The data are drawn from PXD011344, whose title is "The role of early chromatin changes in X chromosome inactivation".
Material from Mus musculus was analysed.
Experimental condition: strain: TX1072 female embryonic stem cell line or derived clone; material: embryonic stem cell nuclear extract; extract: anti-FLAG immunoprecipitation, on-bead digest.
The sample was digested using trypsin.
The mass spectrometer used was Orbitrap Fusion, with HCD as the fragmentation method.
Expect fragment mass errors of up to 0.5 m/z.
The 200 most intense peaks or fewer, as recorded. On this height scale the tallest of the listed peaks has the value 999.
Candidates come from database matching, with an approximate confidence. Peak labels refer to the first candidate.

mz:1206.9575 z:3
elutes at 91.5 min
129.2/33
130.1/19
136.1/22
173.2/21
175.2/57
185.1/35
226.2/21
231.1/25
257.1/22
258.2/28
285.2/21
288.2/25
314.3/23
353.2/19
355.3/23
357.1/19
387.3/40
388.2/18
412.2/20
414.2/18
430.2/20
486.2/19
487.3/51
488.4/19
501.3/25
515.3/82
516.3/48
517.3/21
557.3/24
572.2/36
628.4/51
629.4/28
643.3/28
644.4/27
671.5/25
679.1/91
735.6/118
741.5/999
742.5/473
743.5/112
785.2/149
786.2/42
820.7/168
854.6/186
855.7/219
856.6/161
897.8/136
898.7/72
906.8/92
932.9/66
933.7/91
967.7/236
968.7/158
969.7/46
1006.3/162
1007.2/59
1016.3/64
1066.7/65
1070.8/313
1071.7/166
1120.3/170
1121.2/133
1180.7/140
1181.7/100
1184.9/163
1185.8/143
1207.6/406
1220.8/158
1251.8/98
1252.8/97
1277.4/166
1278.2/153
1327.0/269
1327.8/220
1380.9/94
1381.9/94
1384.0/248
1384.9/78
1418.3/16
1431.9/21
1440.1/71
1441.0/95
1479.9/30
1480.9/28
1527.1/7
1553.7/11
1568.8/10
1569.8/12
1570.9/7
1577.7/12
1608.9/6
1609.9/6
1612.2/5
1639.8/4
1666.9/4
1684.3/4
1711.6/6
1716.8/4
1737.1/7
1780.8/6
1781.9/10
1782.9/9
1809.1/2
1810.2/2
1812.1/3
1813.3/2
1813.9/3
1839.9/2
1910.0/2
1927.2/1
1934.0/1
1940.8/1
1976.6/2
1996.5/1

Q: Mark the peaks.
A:
- y1, 175.2
- y2, 288.2
- y3, 387.3
- y6, 741.5
- y7, 854.6
- y8, 967.7
- y9, 1066.7
- y10, 1180.7
- y11, 1251.8
- y12, 1380.9
- b2, 231.1
- b4, 515.3
- b4^2+, 258.2
- b12^2+, 679.1
- b13^2+, 735.6
- b14^2+, 785.2
- b15, 1639.8
- b15^2+, 820.7
- b16^2+, 855.7
- b17^2+, 906.8
- b19^2+, 1006.3
- b20^2+, 1070.8
- b21^2+, 1120.3
- b22^2+, 1184.9
- b24^2+, 1277.4
- b25^2+, 1327.0
- b17-H2O^2+, 897.8
- a4, 487.3
- y6 isotope, 742.5
- y8 isotope, 968.7
- y10 isotope, 1181.7
- y11 isotope, 1252.8
- y12 isotope, 1381.9

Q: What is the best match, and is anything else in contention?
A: MVFHPEREGGSEIVAATAQEVEANVLIPQEVLR
Confidence: near certain

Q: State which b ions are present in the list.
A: b2, b4, b12, b13, b14, b15, b16, b17, b19, b20, b21, b22, b24 and b25.